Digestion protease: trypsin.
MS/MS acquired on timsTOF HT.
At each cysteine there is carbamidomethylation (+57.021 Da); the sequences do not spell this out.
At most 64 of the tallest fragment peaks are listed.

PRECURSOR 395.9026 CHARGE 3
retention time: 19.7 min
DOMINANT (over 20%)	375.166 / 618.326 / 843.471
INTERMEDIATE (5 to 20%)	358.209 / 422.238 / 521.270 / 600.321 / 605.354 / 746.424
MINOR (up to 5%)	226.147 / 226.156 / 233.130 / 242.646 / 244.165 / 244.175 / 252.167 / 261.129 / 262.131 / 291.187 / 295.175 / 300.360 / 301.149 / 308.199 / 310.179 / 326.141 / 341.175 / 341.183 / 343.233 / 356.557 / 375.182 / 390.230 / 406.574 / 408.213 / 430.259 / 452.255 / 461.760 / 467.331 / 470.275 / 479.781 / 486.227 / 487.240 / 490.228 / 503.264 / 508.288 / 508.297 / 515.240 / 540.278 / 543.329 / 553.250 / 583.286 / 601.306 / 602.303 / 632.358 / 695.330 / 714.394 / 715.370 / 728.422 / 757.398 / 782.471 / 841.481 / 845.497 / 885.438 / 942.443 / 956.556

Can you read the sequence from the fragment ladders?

Precursor neutral mass is 1184.686 Da (m/z 395.9026, charge state 3+).

y ions read from the C-terminal end; the starting point is water plus a proton (19.018):
y2 244.165: +225.147 = perhaps K + P (order unknown)
y3 358.209: +114.044 = N
y4 521.270: +163.061 = Y
y5 618.326: +97.056 = P
y6 746.424: +128.098 = K
y7 843.471: +97.047 = P
y8 956.556: +113.085 = L/I
End of the y ladder to MH+: 229.14 = perhaps K + T (order unknown)

So far the sequence reads <gap 229.14>LPKPYN<gap 225.147>, with masses in place of the unread parts. Any L could be I.

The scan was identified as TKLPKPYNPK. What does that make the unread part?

229.14 = TK (calculated 229.143)
225.147 = PK (calculated 225.148)
Its calculated mass is 1184.692 Da, and the precursor gives 1184.686.

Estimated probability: 99%
Identified fragments:
- 244.17: y2+
- 358.21: y3+
- 521.27: y4+
- 618.33: y5+
- 746.42: y6+
- 843.47: y7+
- 422.24: y7++
- 956.56: y8+
- 343.23: b3+
- 226.16: y2-H2O+
- 341.18: y3-NH3+
- 503.26: y4-H2O+
- 301.15: y5-NH3++
- 390.23: p-NH3+++
- 375.17: internal-PYN
- 467.33: internal-KLPK